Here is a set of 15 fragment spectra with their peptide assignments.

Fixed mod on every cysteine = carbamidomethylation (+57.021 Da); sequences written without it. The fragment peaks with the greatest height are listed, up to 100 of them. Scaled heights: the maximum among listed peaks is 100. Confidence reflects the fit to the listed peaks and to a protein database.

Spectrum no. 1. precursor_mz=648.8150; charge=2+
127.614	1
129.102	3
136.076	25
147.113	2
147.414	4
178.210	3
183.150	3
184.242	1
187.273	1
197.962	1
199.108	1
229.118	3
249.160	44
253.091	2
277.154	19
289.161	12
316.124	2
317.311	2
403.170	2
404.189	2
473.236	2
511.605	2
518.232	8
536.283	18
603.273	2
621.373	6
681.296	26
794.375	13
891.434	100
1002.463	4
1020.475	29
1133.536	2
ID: YLEPLYNDNR
Estimated confidence: 0.99
Explained peaks:
imm Y	136.076
a2	249.160
b2	277.154
y2	289.161
y3	404.189
y4	518.232
internal PLYND	603.273
y5	681.296
y6	794.375
y7	891.434
y8-H2O	1002.463
y8	1020.475

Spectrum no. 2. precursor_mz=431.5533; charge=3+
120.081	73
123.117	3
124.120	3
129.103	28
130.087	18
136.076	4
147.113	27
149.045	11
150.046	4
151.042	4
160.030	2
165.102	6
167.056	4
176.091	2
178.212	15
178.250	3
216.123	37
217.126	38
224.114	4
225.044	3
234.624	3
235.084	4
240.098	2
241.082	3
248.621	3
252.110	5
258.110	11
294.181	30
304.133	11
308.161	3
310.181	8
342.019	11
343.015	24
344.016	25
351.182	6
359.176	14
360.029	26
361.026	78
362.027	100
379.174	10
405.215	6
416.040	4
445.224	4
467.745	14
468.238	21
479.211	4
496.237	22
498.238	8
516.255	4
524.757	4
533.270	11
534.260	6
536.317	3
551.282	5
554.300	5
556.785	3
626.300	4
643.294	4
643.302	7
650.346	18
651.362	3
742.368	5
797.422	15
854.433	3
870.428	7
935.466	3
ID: MINHYLTWSK
Estimated confidence: 0.90
Explained peaks:
y1-H2O	129.103
y1-NH3	130.087
imm Y	136.076
y1	147.113
b4++	248.621
b3	359.176
y7++	467.745
a4	468.238
b4-NH3	479.211
b4	496.237
y8-NH3++	516.255
y6	797.422

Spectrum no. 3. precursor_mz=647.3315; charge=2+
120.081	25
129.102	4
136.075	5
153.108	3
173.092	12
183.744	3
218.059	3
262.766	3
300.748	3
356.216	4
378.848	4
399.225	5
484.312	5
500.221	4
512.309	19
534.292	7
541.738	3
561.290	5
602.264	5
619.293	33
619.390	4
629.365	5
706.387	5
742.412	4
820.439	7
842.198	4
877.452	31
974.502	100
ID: TAFPGGGPTVYAR
Estimated confidence: 0.90
Explained peaks:
imm F	120.081
imm Y	136.075
b2	173.092
y11++	561.290
y6	706.387
y9	877.452
y10	974.502

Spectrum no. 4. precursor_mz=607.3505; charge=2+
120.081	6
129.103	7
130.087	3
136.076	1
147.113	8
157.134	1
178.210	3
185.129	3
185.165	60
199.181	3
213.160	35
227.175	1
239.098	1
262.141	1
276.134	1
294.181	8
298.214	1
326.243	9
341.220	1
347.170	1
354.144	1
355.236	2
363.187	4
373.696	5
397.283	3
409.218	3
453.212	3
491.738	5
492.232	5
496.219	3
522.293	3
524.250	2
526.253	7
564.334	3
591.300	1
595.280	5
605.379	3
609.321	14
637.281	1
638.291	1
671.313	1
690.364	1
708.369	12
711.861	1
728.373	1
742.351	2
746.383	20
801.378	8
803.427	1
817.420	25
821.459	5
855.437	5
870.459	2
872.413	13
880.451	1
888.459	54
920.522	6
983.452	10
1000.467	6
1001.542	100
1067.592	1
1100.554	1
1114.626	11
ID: VILAAHSEVFK
Estimated confidence: 0.99
Explained peaks:
imm F	120.081
y1-H2O	129.103
y1-NH3	130.087
y1	147.113
internal LA-CO	157.134
internal LA	185.129
a2	185.165
internal IL-CO	199.181
b2	213.160
internal IL	227.175
y2	294.181
internal ILA	298.214
b3	326.243
internal HSE	354.144
y6++	373.696
b4	397.283
y7++	409.218
internal HSEV	453.212
y4	522.293
b6	605.379
y5	609.321
y6-H2O	728.373
y6	746.383
y7	817.420
b8	821.459
y8	888.459
b9	920.522
y9	1001.542
b10	1067.592
y10	1114.626

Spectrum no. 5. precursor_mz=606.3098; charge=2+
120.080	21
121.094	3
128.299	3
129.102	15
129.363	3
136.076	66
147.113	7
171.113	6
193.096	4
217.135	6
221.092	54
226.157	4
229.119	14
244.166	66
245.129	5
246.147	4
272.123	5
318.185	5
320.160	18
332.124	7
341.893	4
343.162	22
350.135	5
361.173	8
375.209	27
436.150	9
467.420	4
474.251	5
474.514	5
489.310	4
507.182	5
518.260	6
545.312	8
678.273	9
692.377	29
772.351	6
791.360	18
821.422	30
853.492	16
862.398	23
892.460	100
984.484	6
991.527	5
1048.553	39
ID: YGVAEFGIMPK
Estimated confidence: 0.99
Explained peaks:
imm F	120.080
y1-H2O	129.102
imm Y	136.076
y1	147.113
internal VA	171.113
a2	193.096
b2	221.092
y2-H2O	226.157
y2	244.166
b3	320.160
y3	375.209
y5	545.312
y6	692.377
y7	821.422
y8	892.460
y9	991.527
y10	1048.553

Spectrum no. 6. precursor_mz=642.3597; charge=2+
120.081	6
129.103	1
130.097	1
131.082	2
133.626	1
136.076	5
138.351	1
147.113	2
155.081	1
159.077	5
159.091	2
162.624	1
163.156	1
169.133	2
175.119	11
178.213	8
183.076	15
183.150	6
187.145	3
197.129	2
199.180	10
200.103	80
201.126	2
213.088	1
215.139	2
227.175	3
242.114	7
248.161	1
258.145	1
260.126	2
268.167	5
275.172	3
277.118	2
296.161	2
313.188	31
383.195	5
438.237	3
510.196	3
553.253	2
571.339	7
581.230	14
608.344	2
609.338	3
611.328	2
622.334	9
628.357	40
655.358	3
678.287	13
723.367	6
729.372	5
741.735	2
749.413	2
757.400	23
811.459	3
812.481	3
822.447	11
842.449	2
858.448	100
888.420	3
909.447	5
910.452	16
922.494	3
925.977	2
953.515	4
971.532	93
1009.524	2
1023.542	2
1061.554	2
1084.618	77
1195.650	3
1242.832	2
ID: AQIITEGPWIR
Estimated confidence: 0.99
Explained peaks:
internal GP	155.081
imm W	159.091
y1	175.119
b2-NH3	183.076
internal IT-CO	187.145
internal IT-H2O	197.129
internal II-CO	199.180
b2	200.103
internal IT	215.139
internal II	227.175
b3-NH3	296.161
b3	313.188
y4	571.339
y5-NH3	611.328
y5	628.357
y6	757.400
y7	858.448
y8-H2O	953.515
y8	971.532
y9	1084.618
y10-NH3	1195.650

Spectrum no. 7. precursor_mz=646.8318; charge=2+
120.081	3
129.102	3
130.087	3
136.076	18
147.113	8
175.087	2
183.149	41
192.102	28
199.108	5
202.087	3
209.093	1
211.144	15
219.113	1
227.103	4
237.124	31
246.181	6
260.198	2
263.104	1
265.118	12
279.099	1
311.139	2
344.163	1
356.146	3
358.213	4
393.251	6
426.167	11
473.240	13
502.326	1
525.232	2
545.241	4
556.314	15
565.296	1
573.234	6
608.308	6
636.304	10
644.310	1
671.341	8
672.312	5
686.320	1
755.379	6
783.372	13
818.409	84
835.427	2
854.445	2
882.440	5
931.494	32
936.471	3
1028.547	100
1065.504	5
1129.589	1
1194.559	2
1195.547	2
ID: YTPIFDYFVK
Estimated confidence: 0.99
Explained peaks:
imm F	120.081
y1-H2O	129.102
y1-NH3	130.087
imm Y	136.076
y1	147.113
internal PI-CO	183.149
internal TP	199.108
internal PI	211.144
a2	237.124
y2	246.181
internal FD	263.104
b2	265.118
internal DY	279.099
internal YF	311.139
b3-H2O	344.163
internal PIF	358.213
y3	393.251
internal FDY	426.167
internal PIFD	473.240
internal DYFV	525.232
y4	556.314
y9++	565.296
internal FDYF	573.234
internal PIFDY	636.304
y5	671.341
internal PIFDYF	783.372
y6	818.409
y7	931.494
y8	1028.547
y9	1129.589

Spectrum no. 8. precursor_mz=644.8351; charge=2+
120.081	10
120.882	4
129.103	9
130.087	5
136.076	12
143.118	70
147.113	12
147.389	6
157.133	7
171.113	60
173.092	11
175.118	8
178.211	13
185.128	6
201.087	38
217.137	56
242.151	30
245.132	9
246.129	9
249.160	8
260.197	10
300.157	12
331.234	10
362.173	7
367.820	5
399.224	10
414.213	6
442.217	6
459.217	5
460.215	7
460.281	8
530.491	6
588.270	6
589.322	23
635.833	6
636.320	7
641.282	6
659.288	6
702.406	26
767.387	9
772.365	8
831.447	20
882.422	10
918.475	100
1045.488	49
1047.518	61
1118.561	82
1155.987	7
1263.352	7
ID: GLAESELEEALK
Estimated confidence: 0.99
Explained peaks:
y1-H2O	129.103
y1-NH3	130.087
a2	143.118
y1	147.113
internal LA-CO	157.133
b2	171.113
internal AE-CO	173.092
internal LA	185.128
internal AE	201.087
b3	242.151
y2	260.197
y3	331.234
y4	460.281
y5	589.322
precursor-H2O++	635.833
precursor-NH3++	636.320
y6	702.406
y7	831.447
y8	918.475
y9	1047.518
y10	1118.561

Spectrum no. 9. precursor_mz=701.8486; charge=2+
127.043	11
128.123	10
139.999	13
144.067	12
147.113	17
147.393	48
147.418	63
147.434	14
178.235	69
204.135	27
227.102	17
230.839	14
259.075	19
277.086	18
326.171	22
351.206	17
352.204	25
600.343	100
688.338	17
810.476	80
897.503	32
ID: EM(ox)QTSPLPEVQK
Estimated confidence: 0.90
Explained peaks:
y1	147.113
internal PE	227.102
b2-H2O	259.075
b2	277.086
internal PEV	326.171
y5	600.343
y7	810.476
y8	897.503

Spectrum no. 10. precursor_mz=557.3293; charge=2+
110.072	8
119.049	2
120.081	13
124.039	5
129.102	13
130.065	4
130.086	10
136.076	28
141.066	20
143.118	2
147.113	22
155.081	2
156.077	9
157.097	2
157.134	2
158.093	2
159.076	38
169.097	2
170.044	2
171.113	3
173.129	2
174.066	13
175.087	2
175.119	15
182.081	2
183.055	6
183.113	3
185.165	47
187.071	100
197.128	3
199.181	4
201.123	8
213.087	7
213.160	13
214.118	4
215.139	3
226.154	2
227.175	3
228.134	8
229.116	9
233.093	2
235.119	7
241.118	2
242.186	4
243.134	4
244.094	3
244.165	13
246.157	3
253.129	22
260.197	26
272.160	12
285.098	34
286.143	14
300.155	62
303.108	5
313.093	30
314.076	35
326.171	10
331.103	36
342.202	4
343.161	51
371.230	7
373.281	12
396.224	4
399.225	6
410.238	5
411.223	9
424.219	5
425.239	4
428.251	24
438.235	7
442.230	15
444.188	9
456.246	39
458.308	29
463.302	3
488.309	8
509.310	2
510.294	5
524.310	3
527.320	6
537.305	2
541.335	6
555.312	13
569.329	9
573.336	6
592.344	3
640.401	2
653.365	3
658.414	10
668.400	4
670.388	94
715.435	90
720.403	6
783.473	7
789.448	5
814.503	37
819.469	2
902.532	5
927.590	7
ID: GELVGGLDIIK
Estimated confidence: 0.98
Explained peaks:
y1-H2O	129.102
y1-NH3	130.086
y1	147.113
a2	159.076
b2	187.071
internal VGG	214.118
internal GGL	228.134
y2-H2O	242.186
y2	260.197
a3	272.160
b3	300.155
internal ELV	342.202
internal GGLD	343.161
a4	371.230
y3	373.281
b4	399.225
a5	428.251
b5-H2O	438.235
b5	456.246
y4	488.309
y6-H2O	640.401
y6	658.414
y7	715.435
y8	814.503
y9	927.590

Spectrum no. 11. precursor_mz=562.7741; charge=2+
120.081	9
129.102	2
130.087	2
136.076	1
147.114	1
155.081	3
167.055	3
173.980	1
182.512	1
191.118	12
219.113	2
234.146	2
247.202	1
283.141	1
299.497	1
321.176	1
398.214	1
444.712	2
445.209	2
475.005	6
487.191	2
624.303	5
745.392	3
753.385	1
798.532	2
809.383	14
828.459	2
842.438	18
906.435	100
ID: AFPGQGM(ox)VSSK
Estimated confidence: 0.99
Explained peaks:
imm F	120.081
y1-H2O	129.102
y1-NH3	130.087
y1	147.114
internal PG	155.081
a2	191.118
b2	219.113
y2	234.146
internal PGQ	283.141
y3	321.176
y9-H2O++	444.712
y9-NH3++	445.209
y6	624.303
y8	809.383
y9-CH4SO	842.438
y9	906.435

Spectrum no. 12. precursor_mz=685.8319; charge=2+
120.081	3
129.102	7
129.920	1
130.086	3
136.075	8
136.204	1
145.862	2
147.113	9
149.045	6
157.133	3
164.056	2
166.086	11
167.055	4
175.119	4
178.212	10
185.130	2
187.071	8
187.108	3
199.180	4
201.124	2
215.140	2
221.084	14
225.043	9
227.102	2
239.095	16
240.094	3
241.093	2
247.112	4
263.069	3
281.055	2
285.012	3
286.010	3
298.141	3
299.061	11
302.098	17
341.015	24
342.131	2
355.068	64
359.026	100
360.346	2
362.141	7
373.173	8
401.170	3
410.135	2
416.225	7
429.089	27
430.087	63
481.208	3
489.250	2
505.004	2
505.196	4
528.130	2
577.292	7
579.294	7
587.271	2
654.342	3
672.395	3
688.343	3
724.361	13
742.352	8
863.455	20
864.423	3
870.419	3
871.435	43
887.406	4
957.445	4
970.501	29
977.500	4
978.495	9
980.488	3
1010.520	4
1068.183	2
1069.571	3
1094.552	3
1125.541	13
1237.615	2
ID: GEDVVFFETATR
Estimated confidence: 0.99
Explained peaks:
imm F	120.081
y1	175.119
b2	187.071
b3	302.098
a4	373.173
b4	401.170
y5	577.292
y6	724.361
y7	871.435
y8	970.501
y9	1069.571

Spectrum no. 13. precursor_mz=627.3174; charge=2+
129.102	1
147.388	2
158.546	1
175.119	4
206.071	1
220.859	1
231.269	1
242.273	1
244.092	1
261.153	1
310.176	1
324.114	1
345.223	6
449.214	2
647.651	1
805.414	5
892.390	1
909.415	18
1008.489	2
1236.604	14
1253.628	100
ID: RYEPTFDVAR
Estimated confidence: 0.90
Explained peaks:
y1	175.119
y3	345.223
b3	449.214
y7	805.414
b7-NH3	892.390
b7	909.415
b8	1008.489
precursor	1253.628

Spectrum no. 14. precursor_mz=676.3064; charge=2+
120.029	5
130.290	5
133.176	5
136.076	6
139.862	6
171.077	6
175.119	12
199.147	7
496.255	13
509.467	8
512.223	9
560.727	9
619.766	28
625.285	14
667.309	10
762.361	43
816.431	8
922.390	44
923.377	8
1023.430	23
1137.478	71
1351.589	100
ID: LTNTCHESYAR
Estimated confidence: 0.99
Explained peaks:
imm Y	136.076
y1	175.119
y4	496.255
y8++	512.223
y9-NH3++	560.727
y10++	619.766
y5	625.285
precursor-H2O++	667.309
y6	762.361
y7	922.390
y8	1023.430
y9	1137.478

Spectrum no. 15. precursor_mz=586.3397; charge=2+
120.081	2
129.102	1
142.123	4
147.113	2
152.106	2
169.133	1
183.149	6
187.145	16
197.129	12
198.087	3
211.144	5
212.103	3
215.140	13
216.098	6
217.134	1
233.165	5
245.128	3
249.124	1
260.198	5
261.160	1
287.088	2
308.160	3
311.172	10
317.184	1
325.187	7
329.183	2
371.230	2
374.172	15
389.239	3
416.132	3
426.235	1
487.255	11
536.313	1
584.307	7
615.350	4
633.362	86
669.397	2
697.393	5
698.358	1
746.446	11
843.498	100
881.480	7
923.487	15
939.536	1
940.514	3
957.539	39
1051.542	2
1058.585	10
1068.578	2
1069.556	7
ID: LTNPLPFELK
Estimated confidence: 0.99
Explained peaks:
imm F	120.081
y1-H2O	129.102
y1	147.113
internal PL-CO	183.149
a2	187.145
b2-H2O	197.129
internal TN-H2O	198.087
internal PL	211.144
internal NP	212.103
b2	215.140
internal TN	216.098
internal PF-CO	217.134
internal PF	245.128
y2	260.198
b3-H2O	311.172
y5++	317.184
internal NPL	325.187
b3	329.183
y3-H2O	371.230
internal PFE	374.172
y3	389.239
b4	426.235
internal LPFE	487.255
y4	536.313
internal PLPFE	584.307
y5-H2O	615.350
y5	633.362
internal PLPFEL	697.393
y6	746.446
y7	843.498
y8-H2O	939.536
y8-NH3	940.514
y8	957.539
y9	1058.585

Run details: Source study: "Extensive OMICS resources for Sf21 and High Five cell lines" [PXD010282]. Organisms in this study: Spodoptera frugiperda and Trichoplusia ni. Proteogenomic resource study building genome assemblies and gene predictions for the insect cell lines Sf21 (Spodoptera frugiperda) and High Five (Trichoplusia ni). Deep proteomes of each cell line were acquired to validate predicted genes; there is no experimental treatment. The enzyme used for digestion was trypsin. Peaks come from MaxQuant's processed lists, in which most multiply charged fragments are given as 1+.